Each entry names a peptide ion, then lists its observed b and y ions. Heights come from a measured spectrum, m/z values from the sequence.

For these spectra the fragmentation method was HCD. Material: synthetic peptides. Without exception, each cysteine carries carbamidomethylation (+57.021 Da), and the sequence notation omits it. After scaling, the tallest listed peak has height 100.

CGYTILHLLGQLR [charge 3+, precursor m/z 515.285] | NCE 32
1062.678 5 "y(9)"; 949.594 28 "y(8)";
845.397 6 "b(7)"; 836.510 60 "y(7)";
708.339 6 "b(6)"; 699.451 96 "y(6)";
692.409 42 "y(12)++"; 685.368 4 "b(12)++";
663.898 32 "y(11)++"; 595.254 5 "b(5)";
586.367 100 "y(5)"; 582.367 56 "y(10)++";
531.843 16 "y(9)++"; 482.170 5 "b(4)";
479.744 3 "b(8)++"; 475.301 36 "y(8)++";
473.283 61 "y(4)"; 423.202 18 "b(7)++";
418.759 65 "y(7)++"; 416.262 3 "y(3)";
381.123 15 "b(3)"; 288.203 3 "y(2)";
218.059 35 "b(2)"; 175.119 9 "y(1)"

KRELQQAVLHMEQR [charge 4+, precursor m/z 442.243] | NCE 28
813.404 15 "y(6)"; 700.320 38 "y(5)";
655.389 8 "b(5)"; 602.352 23 "b(10)++";
563.261 100 "y(4)"; 556.287 46 "y(9)++";
546.623 15 "y(13)+++"; 533.822 31 "b(9)++";
527.330 15 "b(4)"; 492.258 92 "y(8)++";
488.598 8 "b(12)+++"; 477.280 31 "b(8)++";
456.740 38 "y(7)++"; 432.220 54 "y(3)";
427.746 23 "b(7)++"; 407.205 38 "y(6)++";
401.903 23 "b(10)+++"; 350.663 54 "y(5)++";
328.198 15 "b(5)++"; 303.178 38 "y(2)";
282.134 15 "y(4)++"; 264.169 15 "b(4)++";
175.119 23 "y(1)"

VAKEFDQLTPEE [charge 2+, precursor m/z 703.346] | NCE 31
1032.536 19 "b(9)"; 931.488 8 "b(8)";
818.404 6 "b(7)"; 716.346 2 "y(6)";
690.346 5 "b(6)"; 575.319 2 "b(5)";
516.772 2 "b(9)++"; 475.203 12 "y(4)";
428.250 3 "b(4)"; 374.156 100 "y(3)";
299.208 5 "b(3)"; 277.103 8 "y(2)";
171.113 3 "b(2)"; 148.060 4 "y(1)"

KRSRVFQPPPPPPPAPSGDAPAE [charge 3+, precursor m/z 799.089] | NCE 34
1290.743 2 "b(11)"; 1124.603 2 "b(22)++";
1040.558 28 "b(20)++"; 1008.463 3 "y(11)";
1005.039 100 "b(19)++"; 947.526 3 "b(18)++";
919.015 2 "b(17)++"; 902.532 4 "b(7)";
826.973 52 "b(15)++"; 791.454 7 "b(14)++";
743.321 4 "y(8)"; 742.928 14 "b(13)++";
694.401 24 "b(12)++"; 645.875 26 "b(11)++";
597.349 21 "b(10)++"; 548.822 10 "b(9)++";
500.296 5 "b(8)++"; 451.770 5 "b(7)++";
387.740 1 "b(6)++"; 387.187 7 "y(4)";
316.150 95 "y(3)"; 285.203 1 "b(2)";
219.098 20 "y(2)"; 148.060 11 "y(1)"

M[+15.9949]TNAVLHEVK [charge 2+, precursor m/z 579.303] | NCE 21
1011.493 84 "b(9)"; 1010.563 9 "y(9)";
912.424 87 "b(8)"; 909.515 100 "y(8)";
795.472 48 "y(7)"; 783.382 24 "b(7)";
724.435 58 "y(6)"; 646.323 18 "b(6)";
625.367 89 "y(5)"; 533.239 24 "b(5)";
512.283 62 "y(4)"; 506.250 19 "b(9)++";
505.785 7 "y(9)++"; 456.716 20 "b(8)++";
455.261 8 "y(8)++"; 434.170 55 "b(4)";
375.224 38 "y(3)"; 363.133 22 "b(3)";
249.090 84 "b(2)"; 246.181 82 "y(2)";
147.113 74 "y(1)"

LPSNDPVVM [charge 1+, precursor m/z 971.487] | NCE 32
858.403 12 "y(8)"; 822.436 14 "b(8)";
723.367 30 "b(7)"; 674.318 3 "y(6)";
624.299 6 "b(6)"; 527.246 100 "b(5)";
445.248 33 "y(4)"; 412.219 12 "b(4)";
298.176 8 "b(3)"; 249.127 21 "y(2)";
211.144 15 "b(2)"; 150.058 3 "y(1)"

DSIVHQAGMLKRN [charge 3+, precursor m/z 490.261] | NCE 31
939.435 2 "b(9)"; 917.499 15 "y(8)";
808.395 7 "b(8)"; 789.440 14 "y(7)";
718.403 15 "y(6)"; 680.336 3 "b(6)";
677.375 5 "y(12)++"; 661.381 7 "y(5)";
633.859 28 "y(11)++"; 577.317 75 "y(10)++";
552.278 3 "b(5)"; 530.341 13 "y(4)";
527.782 100 "y(9)++"; 459.253 13 "y(8)++";
417.257 10 "y(3)"; 415.219 1 "b(4)";
395.224 3 "y(7)++"; 359.705 4 "y(6)++";
331.194 3 "y(5)++"; 316.150 11 "b(3)";
289.162 3 "y(2)"; 265.674 3 "y(4)++";
203.066 17 "b(2)"; 133.061 12 "y(1)"

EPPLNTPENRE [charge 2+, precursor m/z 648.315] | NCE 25
1069.527 21 "y(9)"; 972.474 4 "y(8)";
859.390 26 "y(7)"; 745.348 26 "y(6)";
652.330 5 "b(6)"; 644.300 100 "y(5)";
583.794 19 "y(10)++"; 574.788 4 "b(10)++";
551.282 1 "b(5)"; 547.247 3 "y(4)";
535.267 32 "y(9)++"; 418.204 5 "y(3)";
324.155 1 "b(3)"; 304.162 4 "y(2)";
227.103 5 "b(2)"; 148.060 5 "y(1)"

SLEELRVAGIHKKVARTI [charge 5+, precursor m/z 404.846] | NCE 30
952.605 3 "y(8)"; 815.546 37 "y(7)";
687.451 91 "y(6)"; 646.912 15 "y(12)++";
607.367 68 "y(16)+++"; 597.378 64 "y(11)++";
564.353 64 "y(15)+++"; 561.859 100 "y(10)++";
559.356 69 "y(5)"; 533.348 10 "y(9)++";
521.339 84 "y(14)+++"; 483.644 64 "y(13)+++";
476.806 73 "y(8)++"; 460.288 44 "y(4)";
408.277 21 "y(7)++"; 398.587 5 "y(11)+++";
389.251 9 "y(3)"; 374.908 5 "y(10)+++";
344.229 7 "y(6)++"; 330.166 2 "b(3)";
318.207 11 "y(8)+++"; 233.150 2 "y(2)";
201.123 35 "b(2)"; 132.102 14 "y(1)"

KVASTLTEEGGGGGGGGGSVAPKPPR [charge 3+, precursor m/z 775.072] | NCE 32
1729.835 4 "b(21)"; 1559.730 2 "b(19)";
1493.745 4 "y(18)"; 1415.676 2 "b(17)";
1364.703 10 "y(17)"; 1358.655 2 "b(16)";
1307.682 4 "y(16)"; 1301.633 2 "b(15)";
1250.660 6 "y(15)"; 1244.612 4 "b(14)";
1193.639 8 "y(14)"; 1187.590 4 "b(13)";
1136.617 10 "y(13)"; 1130.569 6 "b(12)";
1098.056 12 "y(25)++"; 1079.596 10 "y(12)";
1073.547 4 "b(11)"; 1048.522 40 "y(24)++";
1022.574 12 "y(11)"; 1016.526 4 "b(10)";
1013.003 10 "y(23)++"; 969.487 8 "y(22)++";
965.553 10 "y(10)"; 959.504 10 "b(9)";
918.964 15 "y(21)++"; 908.531 10 "y(9)";
862.422 31 "y(20)++"; 851.510 10 "y(8)";
830.462 10 "b(8)"; 811.898 17 "y(19)++";
780.368 4 "b(19)++"; 764.478 17 "y(7)";
747.376 21 "y(18)++"; 701.419 8 "b(7)";
682.855 23 "y(17)++"; 665.409 52 "y(6)";
654.344 12 "y(16)++"; 651.320 2 "b(15)++";
625.834 10 "y(15)++"; 600.372 15 "b(6)";
597.323 10 "y(14)++"; 594.372 100 "y(5)";
568.812 12 "y(13)++"; 540.301 12 "y(12)++";
511.791 12 "y(11)++"; 497.319 6 "y(4)";
487.287 4 "b(5)"; 483.280 8 "y(10)++";
454.769 8 "y(9)++"; 426.259 2 "y(8)++";
386.240 6 "b(4)"; 382.742 4 "y(7)++";
369.224 96 "y(3)"; 351.213 4 "b(7)++";
333.208 17 "y(6)++"; 299.208 10 "b(3)";
297.690 19 "y(5)++"; 272.172 6 "y(2)";
228.171 8 "b(2)"; 175.119 10 "y(1)"

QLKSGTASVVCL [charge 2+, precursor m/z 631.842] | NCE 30
1131.583 2 "b(11)"; 1021.535 4 "y(10)";
971.552 23 "b(10)"; 872.484 20 "b(9)";
773.415 10 "b(8)"; 686.383 2 "b(7)";
615.346 2 "b(6)"; 566.295 2 "b(11)++";
486.280 3 "b(10)++"; 436.745 10 "b(9)++";
391.201 15 "y(3)"; 387.211 6 "b(8)++";
370.245 2 "b(3)"; 292.133 100 "y(2)";
242.150 4 "b(2)"; 132.102 8 "y(1)"

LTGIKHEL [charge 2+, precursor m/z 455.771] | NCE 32
797.452 72 "y(7)"; 779.441 14 "b(7)";
696.404 75 "y(6)"; 650.398 6 "b(6)";
639.382 9 "y(5)"; 526.298 39 "y(4)";
399.229 78 "y(7)++"; 398.203 100 "y(3)";
390.224 21 "b(7)++"; 348.706 21 "y(6)++";
325.703 2 "b(6)++"; 320.195 5 "y(5)++";
272.160 5 "b(3)"; 261.145 5 "y(2)";
215.139 31 "b(2)"; 132.102 12 "y(1)"